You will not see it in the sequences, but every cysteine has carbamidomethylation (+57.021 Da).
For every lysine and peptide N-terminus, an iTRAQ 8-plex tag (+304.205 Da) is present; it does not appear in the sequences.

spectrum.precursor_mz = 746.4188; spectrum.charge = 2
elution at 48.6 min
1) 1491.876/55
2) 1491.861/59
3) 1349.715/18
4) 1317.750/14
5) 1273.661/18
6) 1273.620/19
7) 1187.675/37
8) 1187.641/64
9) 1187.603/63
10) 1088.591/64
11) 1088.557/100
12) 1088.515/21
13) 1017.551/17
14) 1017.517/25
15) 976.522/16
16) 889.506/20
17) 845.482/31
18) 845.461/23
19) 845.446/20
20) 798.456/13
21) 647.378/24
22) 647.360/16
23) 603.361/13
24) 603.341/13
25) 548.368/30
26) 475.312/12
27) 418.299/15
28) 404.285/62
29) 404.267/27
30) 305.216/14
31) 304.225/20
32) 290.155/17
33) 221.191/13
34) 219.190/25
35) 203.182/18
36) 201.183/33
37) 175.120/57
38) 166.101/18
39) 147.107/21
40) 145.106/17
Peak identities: y1 = 175.120 | y5 = 603.341 | y7 = 845.482 | y9 = 1017.517 | y10 = 1088.557 | b1 = 404.285 | b2 = 475.312 | b4 = 647.360 | b6 = 889.506 | b7 = 976.522
Proposed peptide: VAGDIESLLDR (near certain)
Chemical formula: C57[13C]7H110N17[15N]O22
Precursor error: -1.1 ppm
Cleavages seen: 6 of 10
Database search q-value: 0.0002
Organism: Felis catus
Precursor neutral mass: 1490.823 Da
Order not shown by the fragments: G3-D4, I5-E6, L8-D10

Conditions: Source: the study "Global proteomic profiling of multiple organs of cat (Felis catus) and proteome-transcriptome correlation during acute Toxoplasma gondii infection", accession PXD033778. The sample was taken from Felis catus. Conditions of this sample: time: 7 days post-infection. Digestion: trypsin. What were the spectra measured on? TripleTOF 5600.